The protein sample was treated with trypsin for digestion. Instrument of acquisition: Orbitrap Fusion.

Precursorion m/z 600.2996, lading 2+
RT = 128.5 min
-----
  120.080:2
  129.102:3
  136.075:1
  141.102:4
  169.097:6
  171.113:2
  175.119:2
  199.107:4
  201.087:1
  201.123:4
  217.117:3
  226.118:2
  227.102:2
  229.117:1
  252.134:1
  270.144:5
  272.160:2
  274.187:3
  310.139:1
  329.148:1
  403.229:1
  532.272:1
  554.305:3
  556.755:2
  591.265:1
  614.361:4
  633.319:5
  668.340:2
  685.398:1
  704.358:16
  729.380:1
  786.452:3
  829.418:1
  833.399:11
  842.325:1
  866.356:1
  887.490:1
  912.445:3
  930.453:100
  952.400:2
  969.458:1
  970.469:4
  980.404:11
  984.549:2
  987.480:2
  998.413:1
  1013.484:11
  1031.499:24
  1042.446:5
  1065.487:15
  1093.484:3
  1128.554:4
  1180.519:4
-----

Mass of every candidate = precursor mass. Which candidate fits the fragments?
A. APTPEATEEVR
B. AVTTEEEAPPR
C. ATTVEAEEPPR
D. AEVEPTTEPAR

Result: A, APTPEATEEVR. Tally of matched b and y ions: 12 for A, 4 for B, 2 for C and 3 for D.

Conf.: very high, 99%
Labelled peaks: 175.119 y1, 274.187 y2, 403.229 y3, 532.272 y4, 633.319 y5, 704.358 y6, 833.399 y7, 930.453 y8, 1031.499 y9, 1128.554 y10, 169.097 b2, 270.144 b3, 912.445 y8-H2O, 1013.484 y9-H2O, 252.134 b3-H2O, 141.102 a2, 171.113 internal PT-CO, 199.107 internal PT, 201.087 internal EA, 201.123 internal EV-CO, 227.102 internal PE, 229.117 internal EV